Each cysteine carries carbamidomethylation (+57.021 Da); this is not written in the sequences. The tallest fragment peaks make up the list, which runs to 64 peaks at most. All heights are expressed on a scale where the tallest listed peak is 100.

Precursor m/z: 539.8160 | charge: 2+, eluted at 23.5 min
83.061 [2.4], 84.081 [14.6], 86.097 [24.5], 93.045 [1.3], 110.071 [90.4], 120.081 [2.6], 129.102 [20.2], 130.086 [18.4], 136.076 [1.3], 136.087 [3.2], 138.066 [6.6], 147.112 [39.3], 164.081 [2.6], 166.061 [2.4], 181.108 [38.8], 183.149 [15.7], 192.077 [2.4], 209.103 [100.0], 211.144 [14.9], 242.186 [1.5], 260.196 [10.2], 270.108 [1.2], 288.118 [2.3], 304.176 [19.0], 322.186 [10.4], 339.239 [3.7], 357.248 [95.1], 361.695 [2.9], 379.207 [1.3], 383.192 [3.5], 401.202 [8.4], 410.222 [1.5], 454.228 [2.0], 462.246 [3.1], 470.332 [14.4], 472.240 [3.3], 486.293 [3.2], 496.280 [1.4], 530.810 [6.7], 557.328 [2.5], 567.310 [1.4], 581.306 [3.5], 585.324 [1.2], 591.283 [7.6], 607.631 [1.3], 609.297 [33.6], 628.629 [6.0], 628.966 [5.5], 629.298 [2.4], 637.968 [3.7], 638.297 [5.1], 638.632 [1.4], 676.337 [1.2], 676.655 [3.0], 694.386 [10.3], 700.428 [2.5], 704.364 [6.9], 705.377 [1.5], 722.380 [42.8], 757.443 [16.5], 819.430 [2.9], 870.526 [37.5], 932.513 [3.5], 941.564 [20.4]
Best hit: HALGTEIPLK (secure, 99%)
Modifications: none | Chemical formula: C49H83N13O14 | Matched intensity: 91% | Order not fixed by the main ion series: T5-E6
Peak annotations: [(84.081, "imm K-NH3"), (86.097, "imm L/I"), (110.071, "imm H"), (129.102, "y1-H2O"), (130.086, "y1-NH3"), (147.112, "y1"), (181.108, "a2"), (183.149, "internal-IP-CO"), (209.103, "b2"), (211.144, "internal-IP"), (242.186, "y2-H2O"), (260.196, "y2"), (270.108, "internal-GTE-H2O"), (288.118, "internal-GTE"), (304.176, "b3-H2O"), (322.186, "b3"), (339.239, "y3-H2O"), (357.248, "y3"), (361.695, "b7++"), (379.207, "b4"), (401.202, "internal-LGTE"), (410.222, "b8++"), (462.246, "b5-H2O"), (470.332, "y4"), (530.810, "precursor-H2O++"), (581.306, "a6"), (591.283, "b6-H2O"), (609.297, "b6"), (694.386, "a7"), (700.428, "y6"), (704.364, "b7-H2O"), (722.380, "b7"), (757.443, "y7"), (819.430, "b8"), (870.526, "y8"), (932.513, "b9"), (941.564, "y9")]

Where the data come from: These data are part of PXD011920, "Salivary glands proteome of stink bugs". Experimental condition: material: salivary glands (mature females); extract: soluble protein, trypsin digest. Proteins were subjected to digestion with trypsin. The peptides were measured on Q Exactive Plus.